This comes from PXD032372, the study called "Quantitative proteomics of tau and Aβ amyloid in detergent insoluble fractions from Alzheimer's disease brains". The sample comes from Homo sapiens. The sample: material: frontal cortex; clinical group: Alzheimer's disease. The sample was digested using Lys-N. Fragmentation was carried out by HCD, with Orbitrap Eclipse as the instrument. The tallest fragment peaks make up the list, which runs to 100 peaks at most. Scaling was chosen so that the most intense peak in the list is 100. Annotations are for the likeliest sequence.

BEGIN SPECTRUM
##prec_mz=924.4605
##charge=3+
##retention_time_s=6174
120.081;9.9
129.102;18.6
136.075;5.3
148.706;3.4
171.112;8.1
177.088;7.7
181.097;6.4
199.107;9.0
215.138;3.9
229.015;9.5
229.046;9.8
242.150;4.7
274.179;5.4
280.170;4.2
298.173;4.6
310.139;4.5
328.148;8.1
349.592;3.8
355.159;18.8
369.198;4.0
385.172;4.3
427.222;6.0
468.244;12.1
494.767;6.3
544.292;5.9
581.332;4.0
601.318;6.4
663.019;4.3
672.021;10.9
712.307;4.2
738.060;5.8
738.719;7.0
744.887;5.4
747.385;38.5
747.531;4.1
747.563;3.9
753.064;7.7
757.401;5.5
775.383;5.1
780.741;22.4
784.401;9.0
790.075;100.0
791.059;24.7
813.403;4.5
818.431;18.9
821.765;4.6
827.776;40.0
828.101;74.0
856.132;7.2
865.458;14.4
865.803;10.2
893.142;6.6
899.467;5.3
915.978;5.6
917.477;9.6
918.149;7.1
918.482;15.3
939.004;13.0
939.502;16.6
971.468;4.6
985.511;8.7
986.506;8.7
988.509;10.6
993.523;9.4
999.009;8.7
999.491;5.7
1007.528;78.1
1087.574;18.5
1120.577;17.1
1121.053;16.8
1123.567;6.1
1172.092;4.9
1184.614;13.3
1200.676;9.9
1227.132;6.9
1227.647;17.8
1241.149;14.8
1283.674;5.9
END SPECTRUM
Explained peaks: 274.179 [y3], 601.318 [y6], 917.477 [b9], 988.509 [b10], 494.767 [b10++], 1087.574 [b11], 544.292 [b11++], 1200.676 [b12], 899.467 [b9-H2O], 971.468 [b10-NH3], 136.075 [imm(Y)]
Call: KGDGPYSLVAVINSAQDAPSEAPTEVGV
Reliability: 60%